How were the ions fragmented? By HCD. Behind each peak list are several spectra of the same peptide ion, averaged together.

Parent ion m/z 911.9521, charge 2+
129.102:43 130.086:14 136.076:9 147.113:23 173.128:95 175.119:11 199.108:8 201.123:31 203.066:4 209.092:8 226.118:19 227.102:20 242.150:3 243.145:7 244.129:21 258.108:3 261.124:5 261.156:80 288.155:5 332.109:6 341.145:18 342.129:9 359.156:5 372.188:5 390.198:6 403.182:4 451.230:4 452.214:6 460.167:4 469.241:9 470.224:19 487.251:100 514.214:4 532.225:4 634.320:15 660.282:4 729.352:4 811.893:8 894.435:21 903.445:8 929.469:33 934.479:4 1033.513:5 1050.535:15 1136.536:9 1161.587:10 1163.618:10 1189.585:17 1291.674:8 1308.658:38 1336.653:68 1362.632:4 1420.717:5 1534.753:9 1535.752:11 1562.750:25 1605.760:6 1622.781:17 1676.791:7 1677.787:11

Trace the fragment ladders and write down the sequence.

The precursor appears at m/z 911.9521 with charge 2+; its neutral mass is 1821.890 Da.

Here is the y series, read from the C-terminus and starting from water plus a proton (19.018):
y1 147.113: +128.095 = K
y2 261.156: +114.043 = N
y3 390.198: +129.042 = E
y4 487.251: +97.053 = P
y5 634.320: +147.069 = F
y7 894.435: +260.115 = a mass that would fit L/I + M(+15.99), or P + Y
y8 1050.535: +156.100 = R
y9 1163.618: +113.083 = L/I
y10 1291.674: +128.056 = Q
y11 1420.717: +129.043 = E
y12 1535.752: +115.035 = D
y13 1622.781: +87.029 = S
Going from the last y ion to the whole peptide (MH+): 200.12 = a mass that would fit L/I + S, or T + V

With a proton (1.007) as the starting point, the b ladder from the N-terminus reads:
b2 201.123: +200.116 = a mass that would fit L/I + S, or T + V
b3 288.155: +87.032 = S
b4 403.182: +115.027 = D
b5 532.225: +129.043 = E
b6 660.282: +128.057 = Q
b8 929.469: +269.187 = a mass that would fit L/I + R
b10 1189.585: +260.116 = a mass that would fit L/I + M(+15.99), or P + Y
b11 1336.653: +147.068 = F
b13 1562.750: +226.097 = a mass that would fit E + P
b14 1676.791: +114.041 = N
Last b ion to whole peptide (MH+, less water): 128.10 = K

Sequence with mass gaps: <200.116>SDEQLR<260.116>FPENK. Any L could be I.

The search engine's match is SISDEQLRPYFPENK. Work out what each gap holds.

Gap 200.116 -> SI (200.116)
Gap 260.116 -> PY (260.116)
Calculated mass 1821.890 Da; observed 1821.890 Da.

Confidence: 0.99
Peak identities: {"y1-H2O": 129.102, "y1-NH3": 130.086, "imm(Y)": 136.076, "y1": 147.113, "a2": 173.128, "internal PE-CO": 199.108, "b2": 201.123, "internal SD": 203.066, "internal PE-H2O": 209.092, "internal PE": 227.102, "internal QL": 242.150, "y2-H2O": 243.145, "y2-NH3": 244.129, "internal EQ": 258.108, "internal PY": 261.124, "y2": 261.156, "b3": 288.155, "internal SDE": 332.109, "internal PEN": 341.145, "y3-H2O": 372.188, "y3": 390.198, "b4": 403.182, "internal SDEQ": 460.167, "y4-H2O": 469.241, "y4-NH3": 470.224, "y4": 487.251, "b5-H2O": 514.214, "b5": 532.225, "y5": 634.320, "b6": 660.282, "y13 2+": 811.893, "y7": 894.435, "precursor-NH3 2+": 903.445, "b8": 929.469, "y8-NH3": 1033.513, "y8": 1050.535, "a10": 1161.587, "y9": 1163.618, "b10": 1189.585, "y10": 1291.674, "a11": 1308.658, "b11": 1336.653, "y11": 1420.717, "a13": 1534.753, "y12": 1535.752, "b13": 1562.750, "y13-NH3": 1605.760, "y13": 1622.781, "b14": 1676.791, "b14 isotope": 1677.787}